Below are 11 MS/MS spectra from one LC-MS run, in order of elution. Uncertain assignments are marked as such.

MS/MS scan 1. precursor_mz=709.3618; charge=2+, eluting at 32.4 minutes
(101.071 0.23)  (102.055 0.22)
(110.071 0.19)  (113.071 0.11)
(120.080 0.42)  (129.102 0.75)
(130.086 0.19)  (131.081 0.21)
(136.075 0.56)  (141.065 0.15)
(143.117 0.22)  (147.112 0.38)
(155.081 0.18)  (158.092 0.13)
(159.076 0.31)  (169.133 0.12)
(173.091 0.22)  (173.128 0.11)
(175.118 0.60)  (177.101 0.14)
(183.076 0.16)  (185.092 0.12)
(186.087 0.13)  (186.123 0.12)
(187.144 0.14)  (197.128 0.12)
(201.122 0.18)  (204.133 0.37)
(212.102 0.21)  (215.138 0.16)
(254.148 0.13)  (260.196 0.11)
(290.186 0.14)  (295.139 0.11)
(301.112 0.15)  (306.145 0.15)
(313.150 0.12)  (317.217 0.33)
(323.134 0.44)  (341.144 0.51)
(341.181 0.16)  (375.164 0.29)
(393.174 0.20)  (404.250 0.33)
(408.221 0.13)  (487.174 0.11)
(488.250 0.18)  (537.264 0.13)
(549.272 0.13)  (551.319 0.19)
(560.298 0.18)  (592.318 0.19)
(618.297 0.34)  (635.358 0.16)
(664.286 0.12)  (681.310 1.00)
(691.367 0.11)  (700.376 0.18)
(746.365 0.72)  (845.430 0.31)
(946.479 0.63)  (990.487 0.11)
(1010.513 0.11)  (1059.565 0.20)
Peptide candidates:
#1 EAGTITVGENE[Carbamidomethyl]IK, probability 0.70
Explained peaks: a1 102.055, y1-H2O 129.102, y1-NH3 130.086, y1 147.112, a2 173.091, b2-H2O 183.076, y2 260.196, int GEN 301.112, b4-H2O 341.144, int GENE[Carbamidomethyl] 487.174, y4 560.298, y6 746.365, y7 845.430, y8 946.479, y9 1059.565

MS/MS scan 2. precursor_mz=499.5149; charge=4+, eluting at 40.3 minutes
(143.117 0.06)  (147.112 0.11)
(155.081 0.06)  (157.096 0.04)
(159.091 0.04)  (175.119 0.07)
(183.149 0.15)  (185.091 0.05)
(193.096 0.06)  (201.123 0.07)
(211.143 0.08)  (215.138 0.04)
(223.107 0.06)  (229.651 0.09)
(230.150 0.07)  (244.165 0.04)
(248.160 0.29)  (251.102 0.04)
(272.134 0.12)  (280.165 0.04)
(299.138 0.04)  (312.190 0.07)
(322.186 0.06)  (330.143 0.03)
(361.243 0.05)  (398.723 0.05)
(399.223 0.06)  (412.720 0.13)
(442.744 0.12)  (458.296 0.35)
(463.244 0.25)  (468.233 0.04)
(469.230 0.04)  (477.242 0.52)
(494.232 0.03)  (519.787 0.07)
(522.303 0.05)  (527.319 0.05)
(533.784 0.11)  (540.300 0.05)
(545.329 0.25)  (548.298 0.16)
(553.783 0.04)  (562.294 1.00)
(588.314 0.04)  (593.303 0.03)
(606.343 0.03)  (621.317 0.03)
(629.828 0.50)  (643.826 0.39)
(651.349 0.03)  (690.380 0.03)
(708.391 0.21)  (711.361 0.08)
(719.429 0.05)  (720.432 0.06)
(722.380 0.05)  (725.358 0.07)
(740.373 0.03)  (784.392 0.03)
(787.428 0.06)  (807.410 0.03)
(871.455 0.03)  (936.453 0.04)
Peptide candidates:
#1 RDGRPIEELGYYSPITK picked at isotope +1, probability 0.99
Calculated mass: 1993.0269 Da
Order not shown by the fragments: R1-D2, G3-E7
Explained peaks: y1 147.112, int SP-CO 157.096, int PI-CO 183.149, int SP 185.091, int PI 211.143, int IT 215.138, int YS-CO 223.107, y4(2+) 229.651, y2-H2O 230.150, y2 248.160, int YS 251.102, b2 272.134, int PIT 312.190, y3 361.243, int SPIT 399.223, b7(2+) 412.720, y4 458.296, b4-NH3 468.233, int PIEE 469.230, b8(2+) 477.242, y5-H2O 527.319, b9(2+) 533.784, y5 545.329, b10-NH3(2+) 553.783, b10(2+) 562.294, b11(2+) 643.826, y6-H2O 690.380, y6 708.391, b12(2+) 725.358, b7-NH3 807.410, y7 871.455, b8-NH3 936.453

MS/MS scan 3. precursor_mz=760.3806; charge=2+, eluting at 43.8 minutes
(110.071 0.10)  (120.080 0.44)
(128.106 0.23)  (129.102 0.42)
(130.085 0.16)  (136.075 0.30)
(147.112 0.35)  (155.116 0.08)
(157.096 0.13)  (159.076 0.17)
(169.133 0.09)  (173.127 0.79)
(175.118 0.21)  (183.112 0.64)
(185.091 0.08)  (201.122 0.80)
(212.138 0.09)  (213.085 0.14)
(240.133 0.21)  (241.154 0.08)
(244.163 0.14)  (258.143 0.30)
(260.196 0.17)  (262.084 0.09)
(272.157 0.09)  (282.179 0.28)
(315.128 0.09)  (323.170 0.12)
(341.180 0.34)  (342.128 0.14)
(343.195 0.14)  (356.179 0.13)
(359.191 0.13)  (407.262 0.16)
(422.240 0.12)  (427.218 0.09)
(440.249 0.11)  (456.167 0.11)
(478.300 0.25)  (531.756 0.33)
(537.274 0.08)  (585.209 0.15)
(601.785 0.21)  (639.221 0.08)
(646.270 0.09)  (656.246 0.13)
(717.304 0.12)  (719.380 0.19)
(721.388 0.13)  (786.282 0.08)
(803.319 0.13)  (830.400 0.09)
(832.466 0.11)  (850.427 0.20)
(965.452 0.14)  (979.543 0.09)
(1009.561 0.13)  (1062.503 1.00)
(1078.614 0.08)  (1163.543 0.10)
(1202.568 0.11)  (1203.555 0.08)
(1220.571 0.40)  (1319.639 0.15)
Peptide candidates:
#1 VTVGTPDENEAFLK, probability 0.90
Calculated mass: 1518.7566 Da
Order not shown by the fragments: V1-T2, N9-E10
Explained peaks: imm. F 120.080, y1-H2O 129.102, y1-NH3 130.085, y1 147.112, int VG 157.096, int GT 159.076, a2 173.127, b2-H2O 183.112, int PD-CO 185.091, b2 201.122, int PD 213.085, int TVG-H2O 240.133, int TVG 258.143, y2 260.196, b3-H2O 282.179, int NEA 315.128, int PDE 342.128, int TVGT 359.191, y3 407.262, b5-H2O 440.249, int PDEN 456.167, y4 478.300, y9(2+) 531.756, int PDENE 585.209, y11-H2O(2+) 601.785, int PDENEA 656.246, y6 721.388, y7 850.427, y8 965.452, y9 1062.503, y10 1163.543, y11-H2O 1202.568, y11-NH3 1203.555, y11 1220.571, y12 1319.639

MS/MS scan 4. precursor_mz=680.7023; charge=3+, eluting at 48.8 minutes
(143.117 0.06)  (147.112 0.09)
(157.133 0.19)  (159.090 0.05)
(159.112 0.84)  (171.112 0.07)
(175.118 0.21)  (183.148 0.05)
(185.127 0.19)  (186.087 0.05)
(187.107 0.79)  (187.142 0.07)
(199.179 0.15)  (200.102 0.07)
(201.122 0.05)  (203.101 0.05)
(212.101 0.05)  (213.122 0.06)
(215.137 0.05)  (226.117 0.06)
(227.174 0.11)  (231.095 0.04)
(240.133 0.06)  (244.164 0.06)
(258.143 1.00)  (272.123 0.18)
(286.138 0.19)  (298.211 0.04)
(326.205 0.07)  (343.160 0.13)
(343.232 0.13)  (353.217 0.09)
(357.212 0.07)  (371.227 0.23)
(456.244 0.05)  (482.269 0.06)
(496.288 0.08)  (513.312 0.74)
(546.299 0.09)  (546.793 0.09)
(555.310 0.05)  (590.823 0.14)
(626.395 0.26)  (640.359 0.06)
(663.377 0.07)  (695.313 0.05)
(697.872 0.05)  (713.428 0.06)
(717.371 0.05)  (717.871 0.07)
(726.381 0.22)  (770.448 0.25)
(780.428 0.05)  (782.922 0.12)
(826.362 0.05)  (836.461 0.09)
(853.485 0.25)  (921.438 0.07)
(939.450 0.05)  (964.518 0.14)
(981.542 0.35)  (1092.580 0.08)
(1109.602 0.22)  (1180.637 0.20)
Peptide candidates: no peptide assigned

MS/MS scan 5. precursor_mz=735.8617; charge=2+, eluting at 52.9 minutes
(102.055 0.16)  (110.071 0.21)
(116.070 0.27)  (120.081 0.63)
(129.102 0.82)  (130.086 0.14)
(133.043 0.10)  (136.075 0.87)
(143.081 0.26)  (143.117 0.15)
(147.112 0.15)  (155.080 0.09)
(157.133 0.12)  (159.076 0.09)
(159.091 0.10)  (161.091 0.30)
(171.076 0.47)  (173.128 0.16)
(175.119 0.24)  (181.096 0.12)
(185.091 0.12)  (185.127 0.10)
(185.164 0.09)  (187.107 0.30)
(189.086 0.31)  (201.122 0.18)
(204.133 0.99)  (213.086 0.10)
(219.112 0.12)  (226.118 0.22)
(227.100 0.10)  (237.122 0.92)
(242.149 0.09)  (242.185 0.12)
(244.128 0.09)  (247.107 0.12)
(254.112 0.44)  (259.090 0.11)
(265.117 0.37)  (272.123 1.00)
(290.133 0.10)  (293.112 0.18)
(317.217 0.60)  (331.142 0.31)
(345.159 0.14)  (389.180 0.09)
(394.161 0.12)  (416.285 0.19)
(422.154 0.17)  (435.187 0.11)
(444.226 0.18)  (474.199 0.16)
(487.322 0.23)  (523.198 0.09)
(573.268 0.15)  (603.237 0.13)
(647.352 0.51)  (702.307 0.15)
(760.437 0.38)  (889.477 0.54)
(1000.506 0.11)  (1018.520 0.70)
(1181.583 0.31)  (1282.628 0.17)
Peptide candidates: unassigned

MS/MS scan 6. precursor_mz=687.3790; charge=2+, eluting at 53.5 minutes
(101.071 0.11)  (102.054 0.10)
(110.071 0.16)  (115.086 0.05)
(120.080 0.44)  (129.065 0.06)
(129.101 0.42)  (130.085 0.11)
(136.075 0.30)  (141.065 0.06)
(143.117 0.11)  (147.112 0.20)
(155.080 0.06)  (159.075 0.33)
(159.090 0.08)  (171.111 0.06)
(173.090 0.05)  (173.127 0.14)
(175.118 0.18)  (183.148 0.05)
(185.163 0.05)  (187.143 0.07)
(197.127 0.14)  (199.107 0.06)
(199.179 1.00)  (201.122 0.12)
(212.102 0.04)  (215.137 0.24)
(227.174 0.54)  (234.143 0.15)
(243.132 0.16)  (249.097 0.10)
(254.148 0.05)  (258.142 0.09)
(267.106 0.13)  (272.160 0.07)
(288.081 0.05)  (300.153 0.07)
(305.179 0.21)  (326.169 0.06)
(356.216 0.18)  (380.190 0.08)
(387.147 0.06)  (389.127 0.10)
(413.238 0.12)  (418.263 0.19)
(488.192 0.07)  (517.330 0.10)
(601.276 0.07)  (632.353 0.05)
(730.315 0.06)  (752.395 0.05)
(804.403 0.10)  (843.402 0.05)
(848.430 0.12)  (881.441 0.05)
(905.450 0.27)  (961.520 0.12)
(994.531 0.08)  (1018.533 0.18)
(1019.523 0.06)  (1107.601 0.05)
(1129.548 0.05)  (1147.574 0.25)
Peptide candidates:
#1 ILEITD[Carbamidomethyl]DVLASK, probability 0.70
#2 ILEITDD[Carbamidomethyl]VLASK, probability 0.05
These differ only in where the modification sits.
Explained peaks, taking the likeliest candidate: imm. E 102.054, y1-H2O 129.101, y1-NH3 130.085, y1 147.112, a2 199.179, b2 227.174, y2 234.143, int LAS-H2O 254.148, int LAS 272.160, y3 305.179, b3 356.216, int D[Carbamidomethyl]DV 387.147, int TD[Carbamidomethyl]D 389.127, y4 418.263, int TD[Carbamidomethyl]DV 488.192, y5 517.330, y6 632.353, y7 804.403, y8 905.450, y9 1018.533, y10 1147.574

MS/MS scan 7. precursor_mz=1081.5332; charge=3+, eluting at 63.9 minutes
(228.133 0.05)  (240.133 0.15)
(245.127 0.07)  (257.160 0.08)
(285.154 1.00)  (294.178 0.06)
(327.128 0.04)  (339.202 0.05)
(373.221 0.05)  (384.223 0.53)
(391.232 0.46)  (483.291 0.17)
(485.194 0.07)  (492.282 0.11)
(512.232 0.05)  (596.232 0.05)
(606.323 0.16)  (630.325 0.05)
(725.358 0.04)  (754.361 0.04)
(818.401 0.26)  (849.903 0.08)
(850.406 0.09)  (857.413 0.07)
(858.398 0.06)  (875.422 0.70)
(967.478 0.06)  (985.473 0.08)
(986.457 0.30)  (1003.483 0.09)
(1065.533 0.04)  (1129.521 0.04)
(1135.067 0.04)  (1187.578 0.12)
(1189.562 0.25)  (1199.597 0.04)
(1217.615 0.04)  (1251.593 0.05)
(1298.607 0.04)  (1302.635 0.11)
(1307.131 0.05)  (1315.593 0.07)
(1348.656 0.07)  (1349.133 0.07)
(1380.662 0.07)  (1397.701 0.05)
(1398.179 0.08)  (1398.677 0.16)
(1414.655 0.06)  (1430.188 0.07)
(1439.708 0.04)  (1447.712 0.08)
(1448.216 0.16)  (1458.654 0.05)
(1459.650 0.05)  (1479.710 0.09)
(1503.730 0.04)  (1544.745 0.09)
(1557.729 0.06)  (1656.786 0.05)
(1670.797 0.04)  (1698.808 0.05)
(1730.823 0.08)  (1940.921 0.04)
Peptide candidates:
#1 [Carbamidomethyl]-VQVVM[Oxidation]NTEGRPLDADIELWQGPDNTPFK, probability 0.70
Explained peaks: int QV 228.133, int PF 245.127, a2 257.160, b2 285.154, y2 294.178, int PDN 327.128, y3-H2O 373.221, b3 384.223, y3 391.232, b4 483.291, y4 492.282, int PLDAD 512.232, y5 606.323, b5 630.325, y7 818.401, b15(2+) 849.903, b15(2+) M+1 850.406, y8-H2O 857.413, y8-NH3 858.398, y8 875.422, b9-CH4SO 967.478, y9-H2O 985.473, y9-NH3 986.457, y9 1003.483, y20(2+) 1135.067, b10 1187.578, y10 1189.562, y21(2+) 1199.597, y23-NH3(2+) 1298.607, y11 1302.635, y23(2+) 1307.131, y24(2+) 1380.662, b12 1397.701, y25-CH4SO(2+) 1398.179, y25-CH4SO(2+) M+1 1398.677, y12-NH3 1414.655, y25(2+) 1430.188, y26-CH4SO(2+) 1447.712, y26-CH4SO(2+) M+1 1448.216, y26(2+) 1479.710, y13 1544.745, b15 1698.808, y15 1730.823, b17 1940.921

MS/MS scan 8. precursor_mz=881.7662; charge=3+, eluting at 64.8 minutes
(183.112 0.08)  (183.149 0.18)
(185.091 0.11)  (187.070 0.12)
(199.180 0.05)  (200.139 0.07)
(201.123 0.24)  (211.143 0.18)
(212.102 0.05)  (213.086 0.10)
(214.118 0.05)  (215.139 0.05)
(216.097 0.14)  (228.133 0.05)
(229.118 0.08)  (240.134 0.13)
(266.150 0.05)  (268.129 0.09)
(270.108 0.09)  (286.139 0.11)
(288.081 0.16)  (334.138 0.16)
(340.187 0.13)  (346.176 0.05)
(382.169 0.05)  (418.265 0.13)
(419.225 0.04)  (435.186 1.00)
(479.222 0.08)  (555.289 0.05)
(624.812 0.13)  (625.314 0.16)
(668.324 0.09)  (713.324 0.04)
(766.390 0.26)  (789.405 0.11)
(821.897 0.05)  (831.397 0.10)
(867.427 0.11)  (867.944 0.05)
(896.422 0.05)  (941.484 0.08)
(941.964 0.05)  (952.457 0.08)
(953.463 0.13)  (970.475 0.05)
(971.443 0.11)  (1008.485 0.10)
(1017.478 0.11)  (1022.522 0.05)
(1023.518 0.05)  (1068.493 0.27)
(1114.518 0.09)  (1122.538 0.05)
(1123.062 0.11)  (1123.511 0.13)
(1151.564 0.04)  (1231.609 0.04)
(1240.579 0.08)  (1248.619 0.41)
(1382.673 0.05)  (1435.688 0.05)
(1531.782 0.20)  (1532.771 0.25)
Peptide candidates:
#1 EGVNPLEGWEPSVPEGERFDLGTK picked at isotope +1, probability 0.90
Calculated mass: 2641.2660 Da
Order not shown by the fragments: E1-G2, N4-E7, G8-E10, P11-V13, G16-D20, L21-K24
Explained peaks: b2 187.070, y4-NH3(2+) 201.123, b3-H2O 268.129, b3 286.139, int PLE 340.187, b4-H2O 382.169, y4 418.265, b5-H2O 479.222, y11(2+) 624.812, y11(2+) M+1 625.314, y14(2+) 766.390, y15-H2O(2+) 821.897, y17(2+) 952.457, y9 1022.522, y9 M+1 1023.518, y10 1151.564, y11 1248.619, y14 1531.782

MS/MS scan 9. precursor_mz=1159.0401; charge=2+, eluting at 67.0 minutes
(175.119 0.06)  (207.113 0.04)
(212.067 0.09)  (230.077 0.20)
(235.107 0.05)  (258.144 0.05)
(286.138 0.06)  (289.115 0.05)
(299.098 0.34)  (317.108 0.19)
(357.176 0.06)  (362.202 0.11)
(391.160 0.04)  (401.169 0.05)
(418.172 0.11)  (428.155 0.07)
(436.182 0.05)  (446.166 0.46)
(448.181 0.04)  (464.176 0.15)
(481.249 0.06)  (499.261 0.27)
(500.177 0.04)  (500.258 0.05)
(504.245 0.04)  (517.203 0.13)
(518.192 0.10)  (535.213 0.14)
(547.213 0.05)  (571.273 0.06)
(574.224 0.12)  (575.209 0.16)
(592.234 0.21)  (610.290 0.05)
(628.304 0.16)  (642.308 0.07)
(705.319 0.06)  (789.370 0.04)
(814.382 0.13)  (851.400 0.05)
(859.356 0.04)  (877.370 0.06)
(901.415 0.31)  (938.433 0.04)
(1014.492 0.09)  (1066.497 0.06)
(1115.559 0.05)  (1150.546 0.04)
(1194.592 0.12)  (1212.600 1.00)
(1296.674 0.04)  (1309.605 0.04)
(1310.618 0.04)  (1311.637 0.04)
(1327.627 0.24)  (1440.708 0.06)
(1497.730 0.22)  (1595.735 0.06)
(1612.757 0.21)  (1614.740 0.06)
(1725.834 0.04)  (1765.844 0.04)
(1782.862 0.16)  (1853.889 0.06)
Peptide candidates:
#1 [Carbamidomethyl]-DGSFAGLDGLDPTLSWEHSQK, probability 0.60
#2 D[Carbamidomethyl]GSFAGLDGLDPTLSWEHSQK, probability 0.10
These differ only in where the modification sits.
Explained peaks, taking the likeliest candidate: int SF-CO 207.113, b2-H2O 212.067, b2 230.077, int SF 235.107, y2-NH3 258.144, int GLD 286.138, a3 289.115, b3-H2O 299.098, b3 317.108, int AGLD 357.176, y3 362.202, a4 436.182, b4-H2O 446.166, b4 464.176, y4-H2O 481.249, y4 499.261, b5-H2O 517.203, b5 535.213, b6-H2O 574.224, b6 592.234, y5-H2O 610.290, y5 628.304, b7 705.319, y6 814.382, b9-H2O 859.356, b9 877.370, y7 901.415, y8 1014.492, y10-H2O 1194.592, y10 1212.600, y11-H2O 1309.605, y11-H2O M+1 1310.618, y11 1327.627, y12 1440.708, y13 1497.730, y14-NH3 1595.735, y14 1612.757, y15 1725.834, y16-NH3 1765.844, y16 1782.862, y17 1853.889

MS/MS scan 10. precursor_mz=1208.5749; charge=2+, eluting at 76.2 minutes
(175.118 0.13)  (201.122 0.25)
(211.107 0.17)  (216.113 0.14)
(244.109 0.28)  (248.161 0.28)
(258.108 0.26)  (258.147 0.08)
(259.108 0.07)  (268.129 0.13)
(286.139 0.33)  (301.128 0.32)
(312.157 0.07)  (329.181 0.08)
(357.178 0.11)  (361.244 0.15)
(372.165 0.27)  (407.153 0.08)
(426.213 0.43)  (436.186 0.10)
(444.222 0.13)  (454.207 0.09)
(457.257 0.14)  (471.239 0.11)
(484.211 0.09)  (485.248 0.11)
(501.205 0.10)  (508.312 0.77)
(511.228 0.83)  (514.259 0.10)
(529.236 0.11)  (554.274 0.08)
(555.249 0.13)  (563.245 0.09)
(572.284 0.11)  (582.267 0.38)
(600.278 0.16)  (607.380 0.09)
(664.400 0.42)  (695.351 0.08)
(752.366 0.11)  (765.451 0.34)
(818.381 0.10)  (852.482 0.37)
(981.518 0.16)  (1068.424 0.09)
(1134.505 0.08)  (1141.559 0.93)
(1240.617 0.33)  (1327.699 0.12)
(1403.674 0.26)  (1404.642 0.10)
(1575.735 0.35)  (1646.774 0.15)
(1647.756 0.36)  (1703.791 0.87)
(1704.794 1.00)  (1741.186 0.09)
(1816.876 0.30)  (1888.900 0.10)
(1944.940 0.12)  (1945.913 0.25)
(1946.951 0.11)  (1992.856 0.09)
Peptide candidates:
#1 EVGWGALGAD[Carbamidomethyl]YVC[Carbamidomethyl]ESTGVFLTK, probability 0.90
Calculated mass: 2415.1417 Da
Order not shown by the fragments: E1-G3, T21-K22
Explained peaks: a2 201.122, b2-H2O 211.107, int GW-CO 216.113, int GW 244.109, y2 248.161, a3 258.147, b3-H2O 268.129, b3 286.139, int GWG 301.128, y3 361.244, int GWGA 372.165, int AD[Carbamidomethyl]Y 407.153, b4-H2O 454.207, y4 508.312, b5-H2O 511.228, b5 529.236, a6 572.284, b6-H2O 582.267, b6 600.278, y5 607.380, y6 664.400, b7-H2O 695.351, b8-H2O 752.366, y7 765.451, y8 852.482, y9 981.518, y10 1141.559, y11 1240.617, y12 1403.674, y13 1575.735, y14 1646.774, y15 1703.791, y15 M+1 1704.794, y16 1816.876, y18 1944.940

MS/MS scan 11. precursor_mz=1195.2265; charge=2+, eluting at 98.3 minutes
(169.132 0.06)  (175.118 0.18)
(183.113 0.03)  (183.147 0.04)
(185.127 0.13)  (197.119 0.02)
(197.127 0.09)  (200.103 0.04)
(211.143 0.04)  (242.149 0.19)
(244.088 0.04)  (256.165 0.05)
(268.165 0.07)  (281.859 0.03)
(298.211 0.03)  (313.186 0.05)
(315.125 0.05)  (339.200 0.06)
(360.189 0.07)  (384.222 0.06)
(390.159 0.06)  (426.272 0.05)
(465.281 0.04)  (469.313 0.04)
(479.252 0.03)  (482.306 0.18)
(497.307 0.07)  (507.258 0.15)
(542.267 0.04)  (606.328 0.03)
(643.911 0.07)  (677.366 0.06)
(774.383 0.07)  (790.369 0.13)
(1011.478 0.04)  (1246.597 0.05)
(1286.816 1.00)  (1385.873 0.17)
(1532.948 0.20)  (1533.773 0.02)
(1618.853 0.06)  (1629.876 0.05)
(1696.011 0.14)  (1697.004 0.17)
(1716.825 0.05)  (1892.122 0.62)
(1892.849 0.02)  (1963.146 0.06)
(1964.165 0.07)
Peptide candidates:
#1 AILQAPVYFVPPLLLTAVPPIR picked at isotope +1, probability 0.90
Calculated mass: 2387.4345 Da
Order not shown by the fragments: A1-I2, P6-V7, P11-V18, P19-I21
Explained peaks: int PV-CO 169.132, y1 175.118, int PL-CO 183.147, b2 185.127, int PV 197.127, int QA 200.103, int PL 211.143, int LQ 242.149, int APV 268.165, b3 298.211, int LQA 313.186, int PVY 360.189, b4 426.272, y4-NH3 465.281, a5 469.313, y4 482.306, b5 497.307, int PVYF 507.258, int PVYFV 606.328, y12(2+) 643.911, y12 1286.816, y13 1385.873, y14 1532.948, y15 1696.011, y15 M+1 1697.004, y17 1892.122, y18 1963.146, y18 M+1 1964.165

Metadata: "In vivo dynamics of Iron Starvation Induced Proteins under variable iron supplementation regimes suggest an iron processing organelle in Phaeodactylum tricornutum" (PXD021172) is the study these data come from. Origin (species): Phaeodactylum tricornutum. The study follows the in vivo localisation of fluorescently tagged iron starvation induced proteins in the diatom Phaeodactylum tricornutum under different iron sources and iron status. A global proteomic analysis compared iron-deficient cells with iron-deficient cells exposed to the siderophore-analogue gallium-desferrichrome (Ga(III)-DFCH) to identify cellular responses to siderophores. Sample conditions: material: cells. Proteolysis: trypsin. MS/MS acquired on Q Exactive Plus.